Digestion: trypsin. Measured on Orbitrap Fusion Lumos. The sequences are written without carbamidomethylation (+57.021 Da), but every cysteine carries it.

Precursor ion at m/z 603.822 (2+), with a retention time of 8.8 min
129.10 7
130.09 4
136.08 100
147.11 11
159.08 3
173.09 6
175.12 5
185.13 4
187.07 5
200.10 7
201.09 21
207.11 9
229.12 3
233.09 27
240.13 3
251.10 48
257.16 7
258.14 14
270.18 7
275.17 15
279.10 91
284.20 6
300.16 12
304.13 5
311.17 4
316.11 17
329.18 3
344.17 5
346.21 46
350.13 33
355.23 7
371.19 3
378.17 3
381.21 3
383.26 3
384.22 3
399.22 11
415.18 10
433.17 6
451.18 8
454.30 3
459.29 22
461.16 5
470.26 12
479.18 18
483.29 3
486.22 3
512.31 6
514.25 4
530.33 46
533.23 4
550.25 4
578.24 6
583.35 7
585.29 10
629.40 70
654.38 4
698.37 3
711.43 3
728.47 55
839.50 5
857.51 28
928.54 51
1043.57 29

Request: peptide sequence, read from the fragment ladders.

The precursor appears at m/z 603.822 with charge 2+; its neutral mass is 1205.629 Da.

The y series goes from the C-terminus, and its starting value is water plus a proton (19.018):
y1 147.11: +128.09 = K
y2 275.17: +128.06 = Q
y3 346.21: +71.04 = A
y4 459.29: +113.08 = L/I
y5 530.33: +71.04 = A
y6 629.40: +99.07 = V
y7 728.47: +99.07 = V
y8 857.51: +129.04 = E
y9 928.54: +71.03 = A
y10 1043.57: +115.03 = D
What is left from the last y ion to MH+: 163.07 = Y

Start at 1.007 (a proton) and follow the b series from the N-terminus:
b2 279.10: +278.09 = a gap (could be D + Y, or F + M, or M + M(+15.99), in either order)
b3 350.13: +71.03 = A
b4 479.18: +129.05 = E
b5 578.24: +99.06 = V

YDAEVVAIAQK matches; calculated mass 1205.629 Da. Note that the steps do not separate L from I.

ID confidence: confident, 99%
Interpreted peaks:
129.10 → y1-H2O
130.09 → y1-NH3
136.08 → immonium Y
147.11 → y1
159.08 → internal DA-CO
173.09 → internal AE-CO
185.13 → internal AI
187.07 → internal DA
200.10 → internal AQ
201.09 → internal AE
229.12 → internal EV
251.10 → a2
257.16 → y2-H2O
258.14 → y2-NH3
270.18 → internal VVA
275.17 → y2
279.10 → b2
284.20 → internal VAI
300.16 → internal AEV
316.11 → internal DAE
329.18 → y3-NH3
346.21 → y3
350.13 → b3
383.26 → internal VVAI
384.22 → internal AIAQ
399.22 → internal AEVV
415.18 → internal DAEV
451.18 → a4
459.29 → y4
461.16 → b4-H2O
479.18 → b4
530.33 → y5
550.25 → a5
578.24 → b5
629.40 → y6
728.47 → y7
839.50 → y8-H2O
857.51 → y8
928.54 → y9
1043.57 → y10